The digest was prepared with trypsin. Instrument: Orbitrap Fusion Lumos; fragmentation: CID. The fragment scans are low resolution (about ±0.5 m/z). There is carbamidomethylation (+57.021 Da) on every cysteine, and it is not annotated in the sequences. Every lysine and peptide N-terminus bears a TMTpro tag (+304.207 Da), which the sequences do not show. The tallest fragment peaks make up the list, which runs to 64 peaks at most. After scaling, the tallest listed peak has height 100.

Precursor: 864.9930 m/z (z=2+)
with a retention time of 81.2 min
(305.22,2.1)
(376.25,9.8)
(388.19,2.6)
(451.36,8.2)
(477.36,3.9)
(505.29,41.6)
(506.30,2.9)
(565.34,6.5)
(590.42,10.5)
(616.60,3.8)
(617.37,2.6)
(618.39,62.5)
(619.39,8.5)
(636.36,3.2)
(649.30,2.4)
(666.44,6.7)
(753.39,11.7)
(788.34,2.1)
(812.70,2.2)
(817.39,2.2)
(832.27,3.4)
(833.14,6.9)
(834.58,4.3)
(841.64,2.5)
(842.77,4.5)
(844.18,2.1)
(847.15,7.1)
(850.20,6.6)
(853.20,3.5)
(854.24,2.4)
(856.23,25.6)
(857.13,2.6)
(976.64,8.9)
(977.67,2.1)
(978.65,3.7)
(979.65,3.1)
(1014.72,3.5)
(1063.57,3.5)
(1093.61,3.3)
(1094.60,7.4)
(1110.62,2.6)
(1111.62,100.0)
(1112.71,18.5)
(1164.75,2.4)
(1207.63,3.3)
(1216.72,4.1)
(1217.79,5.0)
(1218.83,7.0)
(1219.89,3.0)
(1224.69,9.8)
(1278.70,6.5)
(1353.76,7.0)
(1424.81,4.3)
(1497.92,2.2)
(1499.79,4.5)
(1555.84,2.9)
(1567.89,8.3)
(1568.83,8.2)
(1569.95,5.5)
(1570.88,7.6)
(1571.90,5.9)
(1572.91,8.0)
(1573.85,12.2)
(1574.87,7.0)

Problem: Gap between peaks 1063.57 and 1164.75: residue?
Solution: The match is threonine (T): gap 101.18, residue mass 101.05.

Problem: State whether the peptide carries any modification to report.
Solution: No, there is none to report.

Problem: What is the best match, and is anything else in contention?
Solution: AEIPFNSTNK (0.99)

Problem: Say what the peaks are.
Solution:
y7	1111.62
b3	618.39
b2	505.29
parent-H2O 2+	856.23
y7 isotope	1112.71
y4	753.39
a3	590.42
y8	1224.69
b1	376.25
b6	976.64
b3 isotope	619.39
y1	451.36
y7-NH3	1094.60
y9	1353.76
y3	666.44
y2	565.34
b9	1278.70
a5	834.58
a2	477.36
b7	1063.57
y7-H2O	1093.61
y8-NH3	1207.63
b2 isotope	506.30
b8	1164.75
y3-NH3	649.30
b6 isotope	977.67

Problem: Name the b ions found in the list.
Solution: b1, b2, b3, b6, b7, b8 and b9.

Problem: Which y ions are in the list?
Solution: y1, y2, y3, y4, y7, y8 and y9.